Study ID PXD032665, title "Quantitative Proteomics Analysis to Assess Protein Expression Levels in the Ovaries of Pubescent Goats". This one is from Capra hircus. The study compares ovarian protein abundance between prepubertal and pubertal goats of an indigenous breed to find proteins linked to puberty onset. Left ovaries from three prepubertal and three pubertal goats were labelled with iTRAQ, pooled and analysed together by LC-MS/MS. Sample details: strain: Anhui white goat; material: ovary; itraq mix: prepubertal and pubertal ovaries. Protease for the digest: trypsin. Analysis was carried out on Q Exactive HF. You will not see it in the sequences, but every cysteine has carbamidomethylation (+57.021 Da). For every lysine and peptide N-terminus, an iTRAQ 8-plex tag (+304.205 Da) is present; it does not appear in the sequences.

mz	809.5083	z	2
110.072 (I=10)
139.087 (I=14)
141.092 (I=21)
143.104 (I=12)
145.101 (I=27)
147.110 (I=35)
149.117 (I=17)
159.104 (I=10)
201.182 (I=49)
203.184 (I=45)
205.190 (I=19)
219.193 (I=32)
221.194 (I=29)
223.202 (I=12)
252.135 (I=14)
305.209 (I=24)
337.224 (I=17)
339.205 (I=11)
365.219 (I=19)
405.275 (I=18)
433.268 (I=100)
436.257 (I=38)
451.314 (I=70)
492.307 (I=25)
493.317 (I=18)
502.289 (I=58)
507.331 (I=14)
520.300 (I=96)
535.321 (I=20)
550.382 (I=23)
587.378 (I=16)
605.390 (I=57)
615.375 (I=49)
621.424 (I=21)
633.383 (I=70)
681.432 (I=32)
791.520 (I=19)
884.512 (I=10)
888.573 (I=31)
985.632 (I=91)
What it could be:
- QSLPPGLAVK	99%
Mods: only the fixed ones | Calculated mass: 1617.0075 Da | Explained intensity: 63% | Precursor neutral mass: 1617.002 Da
Peak annotations:
  252.135 PPG internal
  305.209 intact tag
  405.275 a1
  433.268 b1
  451.314 y1
  492.307 a2
  493.317 y7++
  502.289 b2-H2O
  520.300 b2
  535.321 PPGLAV internal
  550.382 y2
  605.390 a3
  615.375 b3-H2O
  621.424 y3
  633.383 b3
  791.520 y5
  884.512 b6
  888.573 y6
  985.632 y7